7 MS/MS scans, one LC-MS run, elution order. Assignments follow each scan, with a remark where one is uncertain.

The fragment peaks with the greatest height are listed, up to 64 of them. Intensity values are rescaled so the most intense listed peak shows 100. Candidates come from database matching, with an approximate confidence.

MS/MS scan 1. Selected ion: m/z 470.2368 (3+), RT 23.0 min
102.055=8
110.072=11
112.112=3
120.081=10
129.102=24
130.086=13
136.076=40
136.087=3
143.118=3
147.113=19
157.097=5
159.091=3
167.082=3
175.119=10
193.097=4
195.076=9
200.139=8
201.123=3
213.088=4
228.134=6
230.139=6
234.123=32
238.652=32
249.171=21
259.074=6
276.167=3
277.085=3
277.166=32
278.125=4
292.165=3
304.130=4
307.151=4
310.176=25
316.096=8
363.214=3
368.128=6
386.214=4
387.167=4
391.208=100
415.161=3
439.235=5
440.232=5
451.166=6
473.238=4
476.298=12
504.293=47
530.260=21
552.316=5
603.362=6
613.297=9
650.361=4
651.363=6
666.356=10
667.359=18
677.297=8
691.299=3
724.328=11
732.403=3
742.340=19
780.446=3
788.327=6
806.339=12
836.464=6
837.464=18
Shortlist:
  [+26.0157]-IHNIVEM[+15.9949]GYYK | 90%
Modifications: an acetaldehyde adduct on the N-terminus and oxidation on M7; Protein's organism: Drosophila melanogaster; Observed mass: 1407.689 Da; Residues whose order the peaks leave open: I1-H2
Peak assignments: 147.113 (y1) | 310.176 (y2) | 473.238 (y3) | 530.260 (y4) | 677.297 (y5) | 806.339 (y6) | 277.166 (b2) | 391.208 (b3) | 504.293 (b4) | 603.362 (b5) | 732.403 (b6) | 129.102 (y1-H2O) | 130.086 (y1-NH3) | 292.165 (y2-H2O) | 613.297 (y5-CH4SO) | 742.340 (y6-CH4SO) | 788.327 (y6-H2O) | 112.112 (a1) | 249.171 (a2) | 363.214 (a3) | 476.298 (a4) | 200.139 (internal NI-CO) | 228.134 (internal NI) | 259.074 (internal EM[+15.9949]-H2O) | 277.085 (internal EM[+15.9949]) | 368.128 (internal M[+15.9949]GY) | 102.055 (imm(E)) | 110.072 (imm(H)) | 136.076 (imm(Y))

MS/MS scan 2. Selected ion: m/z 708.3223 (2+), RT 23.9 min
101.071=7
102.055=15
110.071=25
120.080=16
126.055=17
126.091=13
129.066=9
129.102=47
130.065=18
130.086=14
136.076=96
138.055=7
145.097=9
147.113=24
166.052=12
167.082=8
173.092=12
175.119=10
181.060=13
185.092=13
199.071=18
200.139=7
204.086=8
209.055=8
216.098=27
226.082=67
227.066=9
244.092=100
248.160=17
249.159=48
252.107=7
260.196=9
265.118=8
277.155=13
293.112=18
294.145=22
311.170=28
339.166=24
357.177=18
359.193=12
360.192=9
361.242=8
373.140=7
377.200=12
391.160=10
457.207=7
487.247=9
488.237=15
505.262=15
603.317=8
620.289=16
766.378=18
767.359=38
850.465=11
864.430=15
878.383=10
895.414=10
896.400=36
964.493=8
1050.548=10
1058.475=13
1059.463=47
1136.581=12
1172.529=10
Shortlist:
  ENIYEFN[+0.9840]QETK | 99%
Modifications: deamidation on N7; Chemical formula: C62H90N14O24; Protein's organism: Drosophila melanogaster; Observed mass: 1414.630 Da; Residues whose order the peaks leave open: E1-N2
Peak assignments: 147.113 (y1) | 248.160 (y2) | 377.200 (y3) | 505.262 (y4) | 620.289 (y5) | 767.359 (y6) | 896.400 (y7) | 1059.463 (y8) | 244.092 (b2) | 357.177 (b3) | 129.102 (y1-H2O) | 130.086 (y1-NH3) | 359.193 (y3-H2O) | 487.247 (y4-H2O) | 488.237 (y4-NH3) | 878.383 (y7-H2O) | 226.082 (b2-H2O) | 227.066 (b2-NH3) | 339.166 (b3-H2O) | 102.055 (a1) | 216.098 (a2) | 249.159 (internal IY-CO) | 265.118 (internal YE-CO) | 277.155 (internal IY) | 293.112 (internal YE) | 391.160 (internal FN[+0.9840]Q) | 101.071 (imm(Q)) | 120.080 (imm(F)) | 136.076 (imm(Y))

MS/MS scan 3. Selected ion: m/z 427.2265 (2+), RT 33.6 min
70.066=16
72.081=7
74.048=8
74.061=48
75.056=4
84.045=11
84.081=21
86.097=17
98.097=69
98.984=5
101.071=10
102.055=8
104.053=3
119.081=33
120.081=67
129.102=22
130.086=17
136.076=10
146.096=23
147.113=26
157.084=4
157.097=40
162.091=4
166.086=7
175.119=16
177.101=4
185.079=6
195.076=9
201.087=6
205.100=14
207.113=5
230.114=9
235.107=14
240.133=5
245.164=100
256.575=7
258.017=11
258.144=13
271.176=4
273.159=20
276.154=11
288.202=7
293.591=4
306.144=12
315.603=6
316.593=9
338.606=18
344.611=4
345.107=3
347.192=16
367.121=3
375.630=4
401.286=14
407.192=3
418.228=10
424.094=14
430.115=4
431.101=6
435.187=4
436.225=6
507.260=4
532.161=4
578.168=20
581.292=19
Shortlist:
  [+26.0157]-FVYAAEK | 85%
  none of these | 15%
Modifications: an acetaldehyde adduct on the N-terminus; Protein's organism: Drosophila melanogaster; Observed mass: 852.438 Da; Residues whose order the peaks leave open: F1-V2
Peak assignments: 147.113 (y1) | 276.154 (y2) | 347.192 (y3) | 418.228 (y4) | 581.292 (y5) | 273.159 (b2) | 436.225 (b3) | 507.260 (b4) | 129.102 (y1-H2O) | 130.086 (y1-NH3) | 258.144 (y2-H2O) | 146.096 (a1) | 245.164 (a2) | 306.144 (internal YAA) | 435.187 (internal YAAE) | 72.081 (imm(V)) | 84.045 (imm(E-H2O)) | 84.081 (imm(K-NH3)) | 102.055 (imm(E)) | 120.081 (imm(F)) | 136.076 (imm(Y))

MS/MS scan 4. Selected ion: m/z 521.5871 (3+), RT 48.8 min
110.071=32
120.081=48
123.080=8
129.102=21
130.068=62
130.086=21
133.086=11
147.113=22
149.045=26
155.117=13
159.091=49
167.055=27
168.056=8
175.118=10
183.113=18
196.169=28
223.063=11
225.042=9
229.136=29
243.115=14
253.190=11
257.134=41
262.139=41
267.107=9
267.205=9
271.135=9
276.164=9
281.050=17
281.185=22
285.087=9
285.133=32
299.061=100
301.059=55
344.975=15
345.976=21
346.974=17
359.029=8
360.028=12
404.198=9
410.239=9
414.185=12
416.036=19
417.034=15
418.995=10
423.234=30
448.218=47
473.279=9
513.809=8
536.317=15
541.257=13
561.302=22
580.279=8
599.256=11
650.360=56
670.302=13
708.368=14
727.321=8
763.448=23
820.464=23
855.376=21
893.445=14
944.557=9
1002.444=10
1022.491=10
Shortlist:
  [+26.0157]-MVFHEGQFLWDK | 75%
  none of these | 25%
Observed mass: 1561.739 Da
Peak assignments: 147.113 (y1) | 262.139 (y2) | 448.218 (y3) | 561.302 (y4) | 708.368 (y5) | 893.445 (y7) | 1022.491 (y8) | 580.279 (y9++) | 257.134 (b2) | 404.198 (b3) | 541.257 (b4) | 271.135 (b4++) | 670.302 (b5) | 727.321 (b6) | 855.376 (b7) | 1002.444 (b8) | 129.102 (y1-H2O) | 130.086 (y1-NH3) | 130.068 (a1) | 229.136 (a2) | 267.107 (internal HE) | 285.133 (internal FH) | 110.071 (imm(H)) | 120.081 (imm(F)) | 159.091 (imm(W))

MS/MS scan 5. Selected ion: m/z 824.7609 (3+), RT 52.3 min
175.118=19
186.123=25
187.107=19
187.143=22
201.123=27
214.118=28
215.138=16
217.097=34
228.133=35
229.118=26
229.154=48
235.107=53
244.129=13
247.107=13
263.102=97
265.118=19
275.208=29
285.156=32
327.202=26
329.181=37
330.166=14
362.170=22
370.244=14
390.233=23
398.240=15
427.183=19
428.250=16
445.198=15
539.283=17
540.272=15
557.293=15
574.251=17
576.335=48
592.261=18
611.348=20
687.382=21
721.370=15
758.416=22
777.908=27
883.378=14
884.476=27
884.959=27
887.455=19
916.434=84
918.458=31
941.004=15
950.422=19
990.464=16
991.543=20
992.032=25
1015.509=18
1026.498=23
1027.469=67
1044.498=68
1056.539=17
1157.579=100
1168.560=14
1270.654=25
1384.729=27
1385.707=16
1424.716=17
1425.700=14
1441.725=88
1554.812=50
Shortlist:
  FDVETINVLGNIIQGN[-17.0265]ADSVDKK | 70%
  none of these | 30%
Observed mass: 2471.261 Da
Peak assignments: 275.208 (y2) | 390.233 (y3) | 576.335 (y5) | 916.434 (y9) | 1044.498 (y10) | 1157.579 (y11) | 1270.654 (y12) | 1384.729 (y13) | 1441.725 (y14) | 721.370 (y14++) | 1554.812 (y15) | 777.908 (y15++) | 884.476 (y17++) | 941.004 (y18++) | 991.543 (y19++) | 263.102 (b2) | 362.170 (b3) | 592.261 (b5) | 918.458 (b8) | 187.107 (y3-NH3++) | 1026.498 (y10-H2O) | 1027.469 (y10-NH3) | 1424.716 (y14-NH3) | 574.251 (b5-H2O) | 235.107 (a2) | 186.123 (internal NV-CO) | 187.143 (internal TI-CO) | 201.123 (internal VE-CO) | 214.118 (internal NV) | 215.138 (internal TI) | 228.133 (internal IN) | 229.118 (internal VE) | 244.129 (internal DK) | 285.156 (internal LGN) | 327.202 (internal INV) | 329.181 (internal TIN) | 330.166 (internal VET) | 398.240 (internal LGNI) | 428.250 (internal TINV)

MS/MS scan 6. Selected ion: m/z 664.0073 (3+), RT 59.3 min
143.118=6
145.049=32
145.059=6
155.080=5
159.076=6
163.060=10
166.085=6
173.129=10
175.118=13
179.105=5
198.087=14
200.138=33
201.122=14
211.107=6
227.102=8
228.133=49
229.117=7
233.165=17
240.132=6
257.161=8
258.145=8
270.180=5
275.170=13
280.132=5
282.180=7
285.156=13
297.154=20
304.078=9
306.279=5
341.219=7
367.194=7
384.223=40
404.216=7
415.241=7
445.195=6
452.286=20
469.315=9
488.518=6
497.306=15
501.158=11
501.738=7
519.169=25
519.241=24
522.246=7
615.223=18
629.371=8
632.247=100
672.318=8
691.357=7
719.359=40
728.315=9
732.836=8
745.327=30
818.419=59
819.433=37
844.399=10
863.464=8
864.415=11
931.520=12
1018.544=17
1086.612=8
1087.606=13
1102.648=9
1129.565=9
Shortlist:
  [+26.0157]-QC[+45.9877]TNLIVQSIVSIDEQK | 40%
  none of these | 60%
Observed mass: 1989.000 Da
Peak assignments: 275.170 (y2) | 404.216 (y3) | 519.241 (y4) | 719.359 (y6) | 818.419 (y7) | 931.520 (y8) | 1018.544 (y9) | 155.080 (b1) | 304.078 (b2) | 519.169 (b4) | 632.247 (b5) | 745.327 (b6) | 844.399 (b7) | 257.161 (y2-H2O) | 258.145 (y2-NH3) | 1129.565 (y10-NH3) | 501.158 (b4-H2O) | 615.223 (b5-NH3) | 728.315 (b6-NH3) | 173.129 (internal SI-CO) | 200.138 (internal NL-CO) | 201.122 (internal SI) | 228.133 (internal NL) | 229.117 (internal ID) | 341.219 (internal NLI) | 445.195 (internal SIDE)

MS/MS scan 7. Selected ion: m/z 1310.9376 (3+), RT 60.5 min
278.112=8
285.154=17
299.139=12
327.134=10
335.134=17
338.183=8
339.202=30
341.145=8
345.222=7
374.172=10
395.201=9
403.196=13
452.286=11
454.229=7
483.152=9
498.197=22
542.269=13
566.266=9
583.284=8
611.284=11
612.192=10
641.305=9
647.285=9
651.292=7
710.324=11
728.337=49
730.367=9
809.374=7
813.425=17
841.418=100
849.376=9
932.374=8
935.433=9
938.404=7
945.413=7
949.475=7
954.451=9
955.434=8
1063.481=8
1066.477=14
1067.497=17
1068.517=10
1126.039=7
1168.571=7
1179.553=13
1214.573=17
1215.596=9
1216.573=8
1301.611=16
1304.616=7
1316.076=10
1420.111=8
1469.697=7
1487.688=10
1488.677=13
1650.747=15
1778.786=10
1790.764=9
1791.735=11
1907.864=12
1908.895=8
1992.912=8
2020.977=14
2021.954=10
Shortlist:
  LSHGFGEIPEFSWYQQIEM[+15.9949]GYDPQLIYYNGIGY | 90%
Modifications: oxidation on M19; Chemical formula: C185H252N40O54S; Protein's organism: Drosophila melanogaster; Observed mass: 3929.791 Da; Residues whose order the peaks leave open: L1-H3, G6-E7, P9-E10, Q16-D22, P23-I26, Y27-Y33
Peak assignments: 849.376 (y7) | 338.183 (b3) | 395.201 (b4) | 542.269 (b5) | 728.337 (b7) | 841.418 (b8) | 1067.497 (b10) | 1214.573 (b11) | 1301.611 (b12) | 1487.688 (b13) | 1650.747 (b14) | 1778.786 (b15) | 1316.076 (b22++) | 710.324 (b7-H2O) | 1469.697 (b13-H2O) | 945.413 (b16-NH3++) | 1066.477 (b18-NH3++) | 1420.111 (b24-NH3++) | 813.425 (a8) | 278.112 (internal YN) | 285.154 (internal NGI) | 299.139 (internal YY-CO) | 327.134 (internal YY) | 335.134 (internal YNG) | 339.202 (internal PQL) | 341.145 (internal DPQ) | 374.172 (internal PEF) | 452.286 (internal PQLI) | 454.229 (internal DPQL) | 483.152 (internal M[+15.9949]GYD) | 498.197 (internal YYNG)

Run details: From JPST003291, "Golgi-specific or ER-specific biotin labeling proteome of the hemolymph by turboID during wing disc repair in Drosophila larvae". The sample originates from Drosophila melanogaster. Larval hemolymph was collected; biotinylated proteins were captured on NeutrAvidin beads, trypsin-digested and desalted on SDB tips. Peptides ran on EASY-nLC 1200 with a C18 nano column and Q Exactive in data-dependent mode, with label-free quantification. Conditions of this sample: material: larval hemolymph; genotype: fat body Mgat2-V5-TurboID (Golgi-targeted); treatment: wing disc ablation. The enzyme used for digestion was trypsin. The instrument was Q Exactive, and the fragmentation method was HCD.